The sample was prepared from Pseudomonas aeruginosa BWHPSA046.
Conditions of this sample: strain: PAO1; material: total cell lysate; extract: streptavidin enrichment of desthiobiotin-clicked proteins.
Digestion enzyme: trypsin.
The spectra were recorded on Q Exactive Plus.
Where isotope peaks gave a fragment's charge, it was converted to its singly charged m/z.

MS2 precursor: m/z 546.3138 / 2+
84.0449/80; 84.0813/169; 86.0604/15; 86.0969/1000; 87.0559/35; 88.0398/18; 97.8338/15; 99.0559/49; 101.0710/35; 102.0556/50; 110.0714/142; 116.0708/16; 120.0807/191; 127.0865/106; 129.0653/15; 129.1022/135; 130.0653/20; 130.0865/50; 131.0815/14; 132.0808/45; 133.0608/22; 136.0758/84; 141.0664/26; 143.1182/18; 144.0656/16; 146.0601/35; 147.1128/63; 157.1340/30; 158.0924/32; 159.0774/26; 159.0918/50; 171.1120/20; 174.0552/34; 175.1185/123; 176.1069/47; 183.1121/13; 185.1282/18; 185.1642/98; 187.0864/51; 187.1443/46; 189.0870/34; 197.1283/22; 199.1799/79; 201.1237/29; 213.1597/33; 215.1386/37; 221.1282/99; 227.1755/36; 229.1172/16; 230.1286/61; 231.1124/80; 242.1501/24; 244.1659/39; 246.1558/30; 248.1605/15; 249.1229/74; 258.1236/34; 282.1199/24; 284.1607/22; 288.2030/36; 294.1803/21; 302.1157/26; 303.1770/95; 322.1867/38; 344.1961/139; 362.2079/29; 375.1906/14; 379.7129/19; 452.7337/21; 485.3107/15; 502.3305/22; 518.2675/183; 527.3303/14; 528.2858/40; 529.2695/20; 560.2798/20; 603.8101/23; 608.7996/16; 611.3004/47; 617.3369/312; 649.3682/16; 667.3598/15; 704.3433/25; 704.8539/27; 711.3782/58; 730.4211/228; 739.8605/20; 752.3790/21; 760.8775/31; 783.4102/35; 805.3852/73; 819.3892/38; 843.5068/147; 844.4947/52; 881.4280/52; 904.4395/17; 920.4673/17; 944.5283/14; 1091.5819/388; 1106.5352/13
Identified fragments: 86.0969 Imm-L/I, 617.3369 y6, 730.4211 y7, 120.0807 Imm-F, 518.2675 y5, 843.5068 y8, 344.1961 b3-H2O, 175.1185 y1, 221.1282 a2, 185.1642 LV-CO internal, 303.1770 y3, 84.0449 Imm-Q-NH3, 231.1124 b2-H2O, 199.1799 LL-CO internal, 249.1229 b2, 187.1443 TL-CO internal, 215.1386 TL internal, 227.1755 LL internal, 101.0710 Imm-Q, 213.1597 LV internal, 158.0924 y1-NH3, 246.1558 y2, 362.2079 b3, 197.1283 TL-H2O internal, 129.0653 GA internal
Possible peptides:
1. FTLLVSQGAR: very high, 99%
Modifications: none; Calculated mass: 1090.6135 Da; Error: -0.4 ppm; Matched intensity: 52%; Cleavages seen: 7 of 9; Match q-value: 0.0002; Precursor neutral mass: 1090.613 Da; Order not shown by the fragments: F1-T2, S6-Q7